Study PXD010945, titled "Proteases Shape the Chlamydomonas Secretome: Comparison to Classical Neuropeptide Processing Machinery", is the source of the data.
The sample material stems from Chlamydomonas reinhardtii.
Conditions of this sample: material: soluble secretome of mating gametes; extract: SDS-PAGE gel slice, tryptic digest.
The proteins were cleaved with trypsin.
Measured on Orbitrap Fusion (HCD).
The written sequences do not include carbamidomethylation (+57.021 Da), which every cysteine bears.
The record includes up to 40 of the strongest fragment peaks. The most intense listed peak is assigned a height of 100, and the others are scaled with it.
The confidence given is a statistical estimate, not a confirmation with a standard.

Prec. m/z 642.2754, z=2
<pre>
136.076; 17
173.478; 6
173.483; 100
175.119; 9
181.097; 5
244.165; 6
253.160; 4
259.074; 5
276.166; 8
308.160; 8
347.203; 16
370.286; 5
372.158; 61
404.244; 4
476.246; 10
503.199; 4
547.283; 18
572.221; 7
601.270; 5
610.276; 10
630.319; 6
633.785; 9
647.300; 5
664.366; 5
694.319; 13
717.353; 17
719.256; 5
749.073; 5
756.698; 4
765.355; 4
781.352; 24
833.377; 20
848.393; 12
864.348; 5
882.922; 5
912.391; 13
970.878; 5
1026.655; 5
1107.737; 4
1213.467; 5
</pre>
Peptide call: [Gln->pyro-Glu]-QLM[Oxidation]MSM[Oxidation]AEATR
P(correct): 99%
Other candidates: none close
Theoretical neutral mass: 1282.5356 Da
Mass error: +0.5 ppm
Share of listed intensity explained: 50%
Residues whose order the peaks leave open: Q1-M3
Annotated peaks:
  175.119 y1
  276.166 y2
  347.203 y3
  476.246 y4
  547.283 y5
  694.319 y6
  781.352 y7
  912.391 y8
  372.158 b3
  503.199 b4
  630.319 y6-CH4SO
  717.353 y7-CH4SO
  848.393 y8-CH4SO
  308.160 b3-CH4SO
  572.221 b5-H2O
  719.256 b6-H2O
  610.276 prec-CH4SO^2+